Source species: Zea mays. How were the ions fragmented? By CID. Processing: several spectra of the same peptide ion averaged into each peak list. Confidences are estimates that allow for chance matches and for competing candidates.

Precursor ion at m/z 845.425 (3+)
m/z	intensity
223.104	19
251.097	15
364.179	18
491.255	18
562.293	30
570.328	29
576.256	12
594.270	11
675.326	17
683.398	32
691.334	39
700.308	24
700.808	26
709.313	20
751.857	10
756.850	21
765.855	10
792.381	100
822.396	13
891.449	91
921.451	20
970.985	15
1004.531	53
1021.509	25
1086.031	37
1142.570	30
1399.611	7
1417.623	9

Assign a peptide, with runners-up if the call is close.
1. SYIETVWDHAAGSIIVTEAGGMVK - 99%

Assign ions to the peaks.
[(491.255, "y5"), (562.293, "y6"), (691.334, "y7"), (792.381, "y8"), (891.449, "y9"), (1004.531, "y10"), (921.451, "y18++"), (970.985, "y19++"), (1021.509, "y20++"), (1086.031, "y21++"), (1142.570, "y22++"), (251.097, "b2"), (364.179, "b3"), (594.270, "b5"), (1417.623, "b13"), (709.313, "b13++"), (765.855, "b14++"), (822.396, "b15++"), (576.256, "b5-H2O"), (675.326, "b6-H2O"), (1399.611, "b13-H2O"), (700.308, "b13-H2O++"), (756.850, "b14-H2O++"), (223.104, "a2"), (700.808, "b13-H2O++ isotope")]

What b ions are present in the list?
b2, b3, b5, b13, b14 and b15.

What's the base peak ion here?
The peak at m/z 792.381 is the ion y8, which here means the last 8 residues (TEAGGMVK), charge 1+.